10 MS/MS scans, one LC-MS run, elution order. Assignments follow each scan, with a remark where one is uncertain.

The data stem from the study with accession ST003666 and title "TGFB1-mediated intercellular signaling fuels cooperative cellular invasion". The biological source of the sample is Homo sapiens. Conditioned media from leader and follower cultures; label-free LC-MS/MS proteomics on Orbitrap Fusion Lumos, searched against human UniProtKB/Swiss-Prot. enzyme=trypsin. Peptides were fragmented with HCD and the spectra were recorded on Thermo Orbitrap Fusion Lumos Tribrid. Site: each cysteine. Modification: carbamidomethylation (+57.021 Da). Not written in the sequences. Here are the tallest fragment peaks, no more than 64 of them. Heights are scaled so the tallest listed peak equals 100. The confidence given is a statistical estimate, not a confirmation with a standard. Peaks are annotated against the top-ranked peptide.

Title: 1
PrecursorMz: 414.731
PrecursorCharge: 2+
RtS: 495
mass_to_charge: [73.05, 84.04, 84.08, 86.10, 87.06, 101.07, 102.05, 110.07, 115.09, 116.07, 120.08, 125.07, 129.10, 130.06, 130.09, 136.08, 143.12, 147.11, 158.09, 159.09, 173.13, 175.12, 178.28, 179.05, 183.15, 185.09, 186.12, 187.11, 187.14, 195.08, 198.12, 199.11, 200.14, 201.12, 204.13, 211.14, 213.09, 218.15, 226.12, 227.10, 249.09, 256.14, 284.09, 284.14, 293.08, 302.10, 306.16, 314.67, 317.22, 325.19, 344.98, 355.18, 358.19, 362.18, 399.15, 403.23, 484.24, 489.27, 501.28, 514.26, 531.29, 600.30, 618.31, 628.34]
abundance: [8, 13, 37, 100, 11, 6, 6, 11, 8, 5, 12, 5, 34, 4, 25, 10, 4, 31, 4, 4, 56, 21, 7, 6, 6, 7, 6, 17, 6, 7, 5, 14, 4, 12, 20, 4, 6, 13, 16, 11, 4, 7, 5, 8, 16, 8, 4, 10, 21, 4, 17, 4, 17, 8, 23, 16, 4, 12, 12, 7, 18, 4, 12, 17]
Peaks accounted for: 175.12 [y1]; 403.23 [y3]; 531.29 [y4]; 628.34 [y5]; 314.67 [y5(2+)]; 201.12 [b2]; 158.09 [y1-NH3]; 514.26 [y4-NH3]; 306.16 [y5-NH3(2+)]; 173.13 [a2]; 325.19 [PQV internal]; 84.04 [E-H2O immonium]; 86.10 [L/I immonium]; 101.07 [Q immonium]; 102.05 [E immonium]
Match: SLPQVER (confidence 0.90)
Modifications: none
Calculated monoisotopic mass: 827.4501 Da
Intensity explained: 35%
Precursor neutral mass: 827.447 Da
Specificity: one end was not made by the enzyme
Order not shown by the fragments: S1-L2, V5-E6

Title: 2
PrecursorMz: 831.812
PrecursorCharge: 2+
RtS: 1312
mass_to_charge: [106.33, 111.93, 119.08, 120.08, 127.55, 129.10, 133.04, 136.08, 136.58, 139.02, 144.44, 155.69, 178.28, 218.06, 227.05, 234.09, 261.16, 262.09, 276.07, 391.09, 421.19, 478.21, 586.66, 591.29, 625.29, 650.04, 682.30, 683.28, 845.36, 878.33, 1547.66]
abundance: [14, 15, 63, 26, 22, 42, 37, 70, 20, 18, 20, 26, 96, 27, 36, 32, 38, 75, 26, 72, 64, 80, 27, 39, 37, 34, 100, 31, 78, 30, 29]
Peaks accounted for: 261.16 [y2]; 421.19 [y3]; 478.21 [y4]; 625.29 [y5]; 682.30 [y6]; 845.36 [y7]; 262.09 [b2]; 129.10 [y1-H2O]; 234.09 [a2]; 218.06 [GC internal]; 276.07 [CD internal]; 391.09 [CDD internal]; 120.08 [F immonium]; 133.04 [C(cam) immonium]; 136.08 [Y immonium]
Match: TCDDYYYGFGCNK (confidence 0.99)
Modifications: only the fixed ones
Calculated monoisotopic mass: 1661.6126 Da
Intensity explained: 61%
Precursor neutral mass: 1661.609 Da
Specificity: one end was not made by the enzyme
Order not shown by the fragments: T1-C2, D3-Y6, N12-K13

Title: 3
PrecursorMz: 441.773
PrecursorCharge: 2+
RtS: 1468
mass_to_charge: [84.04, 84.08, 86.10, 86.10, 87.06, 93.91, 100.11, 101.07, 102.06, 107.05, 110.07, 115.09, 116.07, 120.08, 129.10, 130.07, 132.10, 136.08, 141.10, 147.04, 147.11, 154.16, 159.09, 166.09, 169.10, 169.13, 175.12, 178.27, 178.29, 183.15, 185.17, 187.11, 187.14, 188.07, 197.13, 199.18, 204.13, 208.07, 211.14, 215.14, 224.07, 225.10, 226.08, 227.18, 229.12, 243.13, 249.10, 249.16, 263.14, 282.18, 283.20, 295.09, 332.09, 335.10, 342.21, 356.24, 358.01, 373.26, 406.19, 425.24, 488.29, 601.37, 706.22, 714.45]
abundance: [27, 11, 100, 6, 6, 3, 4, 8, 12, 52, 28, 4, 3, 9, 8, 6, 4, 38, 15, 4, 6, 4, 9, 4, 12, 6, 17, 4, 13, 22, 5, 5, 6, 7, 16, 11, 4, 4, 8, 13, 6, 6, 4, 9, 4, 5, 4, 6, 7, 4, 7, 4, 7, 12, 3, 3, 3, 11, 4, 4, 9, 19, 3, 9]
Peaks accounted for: 175.12 [y1]; 373.26 [y3]; 488.29 [y4]; 601.37 [y5]; 714.45 [y6]; 169.10 [b2]; 282.18 [b3]; 141.10 [a2]; 342.21 [IID internal]; 86.10 [L/I immonium]
Match: APIIDVVR (confidence 0.65)
Precursor neutral mass: 881.531 Da

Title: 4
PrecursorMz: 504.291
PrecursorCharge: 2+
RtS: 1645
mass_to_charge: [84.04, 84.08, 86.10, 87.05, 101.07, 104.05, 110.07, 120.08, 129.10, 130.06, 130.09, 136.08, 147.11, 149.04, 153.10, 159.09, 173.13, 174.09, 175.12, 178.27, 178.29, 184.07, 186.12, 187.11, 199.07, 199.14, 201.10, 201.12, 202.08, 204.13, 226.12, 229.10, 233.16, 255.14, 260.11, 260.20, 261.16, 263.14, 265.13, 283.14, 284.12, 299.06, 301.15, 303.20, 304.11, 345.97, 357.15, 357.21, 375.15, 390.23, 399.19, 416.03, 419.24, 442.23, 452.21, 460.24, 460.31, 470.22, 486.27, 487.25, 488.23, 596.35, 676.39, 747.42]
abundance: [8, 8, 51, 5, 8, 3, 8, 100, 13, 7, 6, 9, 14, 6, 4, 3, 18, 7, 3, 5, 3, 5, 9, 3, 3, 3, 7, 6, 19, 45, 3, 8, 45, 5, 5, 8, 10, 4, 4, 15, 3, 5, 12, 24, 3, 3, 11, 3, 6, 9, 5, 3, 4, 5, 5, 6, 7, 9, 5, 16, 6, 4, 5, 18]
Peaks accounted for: 147.11 [y1]; 260.20 [y2]; 460.31 [y4]; 676.39 [y6]; 747.42 [y7]; 261.16 [b2]; 129.10 [y1-H2O]; 130.09 [y1-NH3]; 233.16 [a2]; 304.11 [SES internal]; 375.15 [ASES internal]; 84.04 [E-H2O immonium]; 84.08 [K-NH3 immonium]; 86.10 [L/I immonium]; 120.08 [F immonium]
Match: FLASESLIK (confidence 0.85)
Modifications: none
Calculated monoisotopic mass: 1006.5699 Da
Intensity explained: 45%
Precursor neutral mass: 1006.567 Da
Specificity: one end was not made by the enzyme
Order not shown by the fragments: F1-L2, S4-E5, S6-L7

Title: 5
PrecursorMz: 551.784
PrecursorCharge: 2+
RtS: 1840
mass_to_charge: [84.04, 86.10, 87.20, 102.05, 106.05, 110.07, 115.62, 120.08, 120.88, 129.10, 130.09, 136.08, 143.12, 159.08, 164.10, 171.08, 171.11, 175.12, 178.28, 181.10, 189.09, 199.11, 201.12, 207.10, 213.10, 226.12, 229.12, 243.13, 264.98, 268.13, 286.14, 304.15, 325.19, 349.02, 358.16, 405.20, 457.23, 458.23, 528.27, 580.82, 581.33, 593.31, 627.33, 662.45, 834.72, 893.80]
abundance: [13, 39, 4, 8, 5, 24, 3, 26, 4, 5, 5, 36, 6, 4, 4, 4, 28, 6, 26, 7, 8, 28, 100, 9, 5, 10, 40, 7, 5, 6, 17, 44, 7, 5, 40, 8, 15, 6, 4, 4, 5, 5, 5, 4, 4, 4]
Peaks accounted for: 106.05 [y1]; 207.10 [y2]; 304.15 [y3]; 405.20 [y4]; 229.12 [b2]; 358.16 [b3]; 457.23 [b4]; 627.33 [b6]; 189.09 [y2-H2O]; 286.14 [y3-H2O]; 458.23 [y5-H2O]; 201.12 [a2]; 143.12 [VA-CO internal]; 171.11 [VA internal]; 181.10 [TP-H2O internal]; 199.11 [TP internal]; 243.13 [LE internal]; 84.04 [E-H2O immonium]; 86.10 [L/I immonium]; 102.05 [E immonium]
Match: DLEVVAATPTS (confidence 0.99)
Modifications: none
Calculated monoisotopic mass: 1101.5554 Da
Intensity explained: 66%
Precursor neutral mass: 1101.553 Da
Specificity: one end was not made by the enzyme
Order not shown by the fragments: D1-L2, V5-A6

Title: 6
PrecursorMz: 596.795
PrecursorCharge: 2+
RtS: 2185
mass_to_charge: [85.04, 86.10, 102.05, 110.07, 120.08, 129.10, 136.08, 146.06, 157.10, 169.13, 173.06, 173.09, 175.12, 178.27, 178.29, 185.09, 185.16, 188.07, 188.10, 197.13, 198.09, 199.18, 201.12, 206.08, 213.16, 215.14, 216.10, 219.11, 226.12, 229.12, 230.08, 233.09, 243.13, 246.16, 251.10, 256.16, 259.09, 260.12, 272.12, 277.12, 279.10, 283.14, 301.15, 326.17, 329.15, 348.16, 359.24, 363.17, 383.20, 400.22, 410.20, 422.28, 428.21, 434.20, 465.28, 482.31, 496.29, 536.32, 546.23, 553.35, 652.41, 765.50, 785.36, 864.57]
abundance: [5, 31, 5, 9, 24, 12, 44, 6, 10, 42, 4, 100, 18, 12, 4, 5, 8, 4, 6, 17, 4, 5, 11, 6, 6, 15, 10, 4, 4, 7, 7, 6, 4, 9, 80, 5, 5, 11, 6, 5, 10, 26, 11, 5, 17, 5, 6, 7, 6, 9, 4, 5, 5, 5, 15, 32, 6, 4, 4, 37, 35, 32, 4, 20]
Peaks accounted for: 173.09 [y2]; 260.12 [y3]; 216.10 [b2]; 363.17 [b3]; 434.20 [b4]; 198.09 [b2-H2O]; 188.10 [a2]; 348.16 [FAE internal]; 86.10 [L/I immonium]; 102.05 [E immonium]; 120.08 [F immonium]
Match: NTFAEVTGLSPG (confidence 0.50)
Precursor neutral mass: 1191.575 Da

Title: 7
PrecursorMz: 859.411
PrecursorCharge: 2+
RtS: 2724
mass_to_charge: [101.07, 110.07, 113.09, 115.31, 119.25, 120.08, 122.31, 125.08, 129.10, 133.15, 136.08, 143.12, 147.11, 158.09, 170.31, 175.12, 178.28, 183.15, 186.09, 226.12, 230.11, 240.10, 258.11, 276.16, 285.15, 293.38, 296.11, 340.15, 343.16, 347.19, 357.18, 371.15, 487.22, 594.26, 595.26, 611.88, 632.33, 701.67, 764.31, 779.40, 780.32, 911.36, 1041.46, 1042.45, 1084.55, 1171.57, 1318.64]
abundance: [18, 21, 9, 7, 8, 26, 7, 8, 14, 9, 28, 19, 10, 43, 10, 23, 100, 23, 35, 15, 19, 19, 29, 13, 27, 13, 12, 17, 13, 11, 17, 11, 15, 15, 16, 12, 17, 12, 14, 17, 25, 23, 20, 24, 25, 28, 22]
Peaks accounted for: 175.12 [y1]; 632.33 [y5]; 779.40 [y6]; 1084.55 [y9]; 1171.57 [y10]; 1318.64 [y11]; 186.09 [b2]; 285.15 [b3]; 158.09 [a2]; 120.08 [F immonium]
Match: NAVDFSGTFFINTER (confidence 0.99)
Modifications: none
Calculated monoisotopic mass: 1716.8107 Da
Intensity explained: 29%
Precursor neutral mass: 1716.807 Da
Specificity: one end was not made by the enzyme
Order not shown by the fragments: N1-A2, G7-F9, I11-E14

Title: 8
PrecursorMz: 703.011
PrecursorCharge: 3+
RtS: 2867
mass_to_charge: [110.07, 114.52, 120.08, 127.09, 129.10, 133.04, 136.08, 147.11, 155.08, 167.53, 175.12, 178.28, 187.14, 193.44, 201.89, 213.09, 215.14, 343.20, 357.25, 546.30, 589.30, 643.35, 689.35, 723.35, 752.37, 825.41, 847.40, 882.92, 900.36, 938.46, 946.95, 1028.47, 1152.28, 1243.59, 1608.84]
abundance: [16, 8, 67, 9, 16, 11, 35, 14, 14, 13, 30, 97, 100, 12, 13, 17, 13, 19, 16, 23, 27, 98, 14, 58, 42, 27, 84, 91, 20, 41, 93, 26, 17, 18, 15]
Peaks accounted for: 175.12 [y1]; 589.30 [y5]; 752.37 [y6]; 723.35 [y13(2+)]; 847.40 [y15(2+)]; 882.92 [y16(2+)]; 946.95 [y17(2+)]; 215.14 [b2]; 343.20 [b3]; 187.14 [a2]; 127.09 [PG-CO internal]; 155.08 [PG internal]; 120.08 [F immonium]; 136.08 [Y immonium]
Match: TLQATFPGAFGELYTQNAR + a sodium ion in place of a proton (+21.982 Da) (site open) (confidence 0.40)
Precursor neutral mass: 2106.011 Da

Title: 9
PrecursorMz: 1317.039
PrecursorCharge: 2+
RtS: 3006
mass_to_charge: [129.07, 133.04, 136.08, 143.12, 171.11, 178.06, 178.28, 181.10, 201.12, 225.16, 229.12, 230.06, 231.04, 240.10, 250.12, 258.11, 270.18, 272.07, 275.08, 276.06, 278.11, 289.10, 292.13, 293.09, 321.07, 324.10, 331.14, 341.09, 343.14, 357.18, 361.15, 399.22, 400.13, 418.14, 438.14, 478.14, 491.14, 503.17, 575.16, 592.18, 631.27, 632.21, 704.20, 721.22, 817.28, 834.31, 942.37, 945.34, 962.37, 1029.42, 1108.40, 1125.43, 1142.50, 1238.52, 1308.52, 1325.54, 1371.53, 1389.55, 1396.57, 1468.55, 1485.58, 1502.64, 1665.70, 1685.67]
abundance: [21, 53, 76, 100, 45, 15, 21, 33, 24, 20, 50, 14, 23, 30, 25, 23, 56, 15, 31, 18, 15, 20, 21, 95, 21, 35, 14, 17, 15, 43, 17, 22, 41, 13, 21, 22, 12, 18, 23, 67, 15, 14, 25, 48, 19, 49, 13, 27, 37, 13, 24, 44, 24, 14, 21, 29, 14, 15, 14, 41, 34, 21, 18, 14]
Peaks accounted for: no assignments
Match: none found
Precursor neutral mass: 2632.063 Da

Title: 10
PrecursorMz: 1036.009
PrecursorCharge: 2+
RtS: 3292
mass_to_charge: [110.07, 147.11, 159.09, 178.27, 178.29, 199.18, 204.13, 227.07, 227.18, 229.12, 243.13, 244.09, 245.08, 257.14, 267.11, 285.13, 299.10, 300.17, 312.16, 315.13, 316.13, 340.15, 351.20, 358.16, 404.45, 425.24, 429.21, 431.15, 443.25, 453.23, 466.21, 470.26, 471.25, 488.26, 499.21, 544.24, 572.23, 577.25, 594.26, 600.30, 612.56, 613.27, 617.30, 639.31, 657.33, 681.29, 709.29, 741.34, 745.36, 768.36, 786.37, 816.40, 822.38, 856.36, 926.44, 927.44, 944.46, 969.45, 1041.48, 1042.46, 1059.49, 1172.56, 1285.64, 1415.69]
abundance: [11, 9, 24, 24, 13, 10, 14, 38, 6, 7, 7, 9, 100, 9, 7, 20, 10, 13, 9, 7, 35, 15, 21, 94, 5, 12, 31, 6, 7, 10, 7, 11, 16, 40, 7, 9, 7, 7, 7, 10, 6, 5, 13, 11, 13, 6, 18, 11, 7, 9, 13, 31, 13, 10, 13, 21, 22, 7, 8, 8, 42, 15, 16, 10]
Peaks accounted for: 147.11 [y1]; 204.13 [y2]; 351.20 [y3]; 488.26 [y4]; 617.30 [y5]; 745.36 [y6]; 816.40 [y7]; 944.46 [y8]; 1059.49 [y9]; 1172.56 [y10]; 1285.64 [y11]; 245.08 [b2]; 358.16 [b3]; 471.25 [b4]; 657.33 [b5]; 786.37 [b6]; 926.44 [y8-H2O]; 927.44 [y8-NH3]; 1041.48 [y9-H2O]; 1042.46 [y9-NH3]; 227.07 [b2-H2O]; 340.15 [b3-H2O]; 453.23 [b4-H2O]; 639.31 [b5-H2O]; 768.36 [b6-H2O]; 443.25 [a4]; 199.18 [LI-CO internal]; 227.18 [LI internal]; 229.12 [DL internal]; 243.13 [EL internal]; 244.09 [N[Deamidated]Q internal]; 257.14 [HF-CO internal]; 267.11 [EH internal]; 285.13 [HF internal]; 300.17 [IW internal]; 315.13 [N[Deamidated]QA internal]; 316.13 [WE internal]; 429.21 [IWE internal]; 466.21 [AQEH internal]; 470.26 [LLN[Deamidated]Q internal]; 110.07 [H immonium]; 159.09 [W immonium]
Match: EDLIWELLN[Deamidated]QAQEHFGK (confidence 0.99)
Modifications: deamidation on N9
Calculated monoisotopic mass: 2070.0058 Da
Intensity explained: 80%
Precursor neutral mass: 2070.003 Da
Order not shown by the fragments: E1-D2